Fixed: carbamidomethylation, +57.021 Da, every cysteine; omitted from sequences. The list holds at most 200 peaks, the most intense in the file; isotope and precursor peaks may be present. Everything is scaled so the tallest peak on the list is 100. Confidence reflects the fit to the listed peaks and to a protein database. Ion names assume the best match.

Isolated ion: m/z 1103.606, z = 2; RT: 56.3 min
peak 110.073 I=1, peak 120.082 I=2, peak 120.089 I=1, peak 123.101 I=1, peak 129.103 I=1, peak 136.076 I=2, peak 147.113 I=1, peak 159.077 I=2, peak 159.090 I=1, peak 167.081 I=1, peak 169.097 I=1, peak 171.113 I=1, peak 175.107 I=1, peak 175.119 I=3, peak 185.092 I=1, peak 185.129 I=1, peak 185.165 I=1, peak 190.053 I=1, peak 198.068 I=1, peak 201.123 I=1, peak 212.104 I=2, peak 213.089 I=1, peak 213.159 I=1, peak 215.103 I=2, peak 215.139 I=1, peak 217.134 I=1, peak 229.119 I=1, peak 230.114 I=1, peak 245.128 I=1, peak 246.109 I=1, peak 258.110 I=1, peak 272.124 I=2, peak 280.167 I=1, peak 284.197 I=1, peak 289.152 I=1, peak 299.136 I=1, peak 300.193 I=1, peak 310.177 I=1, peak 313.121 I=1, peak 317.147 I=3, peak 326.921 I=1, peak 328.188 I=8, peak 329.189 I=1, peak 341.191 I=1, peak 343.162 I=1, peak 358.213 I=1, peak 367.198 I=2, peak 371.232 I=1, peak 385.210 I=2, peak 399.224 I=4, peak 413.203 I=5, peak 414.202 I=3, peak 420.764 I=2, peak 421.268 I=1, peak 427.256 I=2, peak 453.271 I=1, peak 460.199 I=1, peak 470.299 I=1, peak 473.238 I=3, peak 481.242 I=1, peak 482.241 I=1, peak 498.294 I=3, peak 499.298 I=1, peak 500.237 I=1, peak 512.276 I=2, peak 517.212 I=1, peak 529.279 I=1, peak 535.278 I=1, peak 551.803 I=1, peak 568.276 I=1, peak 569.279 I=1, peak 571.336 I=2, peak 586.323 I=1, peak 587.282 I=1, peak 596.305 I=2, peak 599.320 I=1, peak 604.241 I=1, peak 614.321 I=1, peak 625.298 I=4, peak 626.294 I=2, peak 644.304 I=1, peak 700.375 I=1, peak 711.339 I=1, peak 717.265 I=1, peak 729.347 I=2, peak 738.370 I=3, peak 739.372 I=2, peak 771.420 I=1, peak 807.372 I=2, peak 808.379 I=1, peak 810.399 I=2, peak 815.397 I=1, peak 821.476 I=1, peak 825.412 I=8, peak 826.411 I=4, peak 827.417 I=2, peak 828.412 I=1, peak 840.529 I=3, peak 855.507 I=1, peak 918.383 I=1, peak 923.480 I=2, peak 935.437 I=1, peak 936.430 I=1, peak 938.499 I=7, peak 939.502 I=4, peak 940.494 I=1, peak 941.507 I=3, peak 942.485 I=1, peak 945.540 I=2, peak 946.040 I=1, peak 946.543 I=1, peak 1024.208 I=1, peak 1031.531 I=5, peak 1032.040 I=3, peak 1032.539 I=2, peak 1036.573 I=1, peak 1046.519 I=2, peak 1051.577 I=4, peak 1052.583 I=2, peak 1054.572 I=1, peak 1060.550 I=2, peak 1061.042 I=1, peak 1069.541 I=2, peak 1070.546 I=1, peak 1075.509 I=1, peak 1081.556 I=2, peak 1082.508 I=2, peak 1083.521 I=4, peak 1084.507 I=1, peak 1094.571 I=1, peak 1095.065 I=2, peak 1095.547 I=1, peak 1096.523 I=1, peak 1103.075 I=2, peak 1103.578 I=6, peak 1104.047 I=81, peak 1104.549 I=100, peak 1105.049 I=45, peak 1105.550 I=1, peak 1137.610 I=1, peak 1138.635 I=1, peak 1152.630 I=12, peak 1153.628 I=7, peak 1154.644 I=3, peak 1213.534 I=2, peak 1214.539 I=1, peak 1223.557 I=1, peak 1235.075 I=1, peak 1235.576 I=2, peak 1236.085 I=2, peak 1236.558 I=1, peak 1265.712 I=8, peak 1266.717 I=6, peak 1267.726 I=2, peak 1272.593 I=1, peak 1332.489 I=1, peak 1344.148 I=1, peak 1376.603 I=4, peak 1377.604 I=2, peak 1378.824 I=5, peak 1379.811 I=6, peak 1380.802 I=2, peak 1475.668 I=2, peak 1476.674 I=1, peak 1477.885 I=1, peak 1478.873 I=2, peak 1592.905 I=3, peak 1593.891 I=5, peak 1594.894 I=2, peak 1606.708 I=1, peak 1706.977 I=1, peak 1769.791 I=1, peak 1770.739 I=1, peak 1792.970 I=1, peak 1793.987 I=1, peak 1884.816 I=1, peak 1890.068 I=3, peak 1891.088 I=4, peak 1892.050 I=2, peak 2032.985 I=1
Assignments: 129.103 -> y1-H2O; 136.076 -> Imm-Y; 147.113 -> y1; 159.077 -> b2; 212.104 -> b3-H2O; 230.114 -> b3; 246.109 -> int SAS; 272.124 -> int SPS; 289.152 -> a4; 299.136 -> b4-H2O; 310.177 -> y2; 317.147 -> b4; 328.188 -> int LDV; 329.189 -> int LDV+i; 343.162 -> int SASP; 367.198 -> y3; 371.232 -> int LSLG; 385.210 -> int SPSL; 413.203 -> int PSLD; 481.242 -> y4; 482.241 -> y4+i; 512.276 -> int PSLDV; 568.276 -> y5; 569.279 -> y5+i; 586.323 -> a7; 596.305 -> b7-H2O; 614.321 -> b7; 625.298 -> y6; 711.339 -> b8-H2O; 729.347 -> b8; 738.370 -> y7; 739.372 -> y7+i; 810.399 -> b9-H2O; 825.412 -> y8; 826.411 -> y8+i; 827.417 -> y8+2i; 923.480 -> b10-H2O; 938.499 -> y9; 939.502 -> y9+i; 941.507 -> b10; 945.540 -> y18²⁺; 946.040 -> y18²⁺+i; 946.543 -> y18²⁺+2i; 1036.573 -> b11-H2O; 1051.577 -> y10; 1052.583 -> y10+i; 1054.572 -> b11; 1137.610 -> b12-H2O; 1152.630 -> y11; 1153.628 -> y11+i; 1265.712 -> y12; 1266.717 -> y12+i; 1267.726 -> y12+2i; 1477.885 -> y14; 1592.905 -> y15; 1890.068 -> y18
Proposed sequence: ASASPSLDVLITLLSLGSNGYK [firm, 99%]
Matched intensity: 26%; Backbone bonds with an ion: 17 of 21; Taxon: Homo sapiens; Measured neutral mass: 2205.197 Da; Residues whose order the peaks leave open: A1-S2, P5-L7, V9-L10

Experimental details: Sample source (organism): Homo sapiens. Protease: trypsin. Tandem mass spectra were obtained by HCD.